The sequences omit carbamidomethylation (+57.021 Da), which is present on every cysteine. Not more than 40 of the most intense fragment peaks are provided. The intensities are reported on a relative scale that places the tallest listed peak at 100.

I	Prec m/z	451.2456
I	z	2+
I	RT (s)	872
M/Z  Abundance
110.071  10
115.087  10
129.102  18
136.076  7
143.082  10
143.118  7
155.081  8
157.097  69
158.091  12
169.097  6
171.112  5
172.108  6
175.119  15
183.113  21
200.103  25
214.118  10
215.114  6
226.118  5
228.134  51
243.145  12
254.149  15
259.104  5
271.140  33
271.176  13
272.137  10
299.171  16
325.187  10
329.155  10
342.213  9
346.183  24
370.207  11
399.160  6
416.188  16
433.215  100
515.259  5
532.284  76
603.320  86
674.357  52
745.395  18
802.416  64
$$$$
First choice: VGAAAVSGGGR
Certainty: 0.99
PTMs: none
Chemical formula: C36H64N14O13
Bond coverage: 8 of 10
Stretches of unproven order: none
Matched peaks:
175.119	y1
346.183	y4
433.215	y5
532.284	y6
603.320	y7
674.357	y8
745.395	y9
802.416	y10
157.097	b2
228.134	b3
299.171	b4
370.207	b5
158.091	y1-NH3
215.114	y2-NH3
272.137	y3-NH3
329.155	y4-NH3
416.188	y5-NH3
515.259	y6-NH3
129.102	a2
271.176	a4
342.213	a5
115.087	int(AA-CO)
143.082	int(AA)
143.118	int(AV-CO)
171.112	int(AV)
200.103	int(GAA)
214.118	int(AAA)
259.104	int(SGGG)
271.140	int(GAAA)

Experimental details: Experimental condition: run type: standard. Dissociation method: HCD. Sample: chemically synthesised peptides.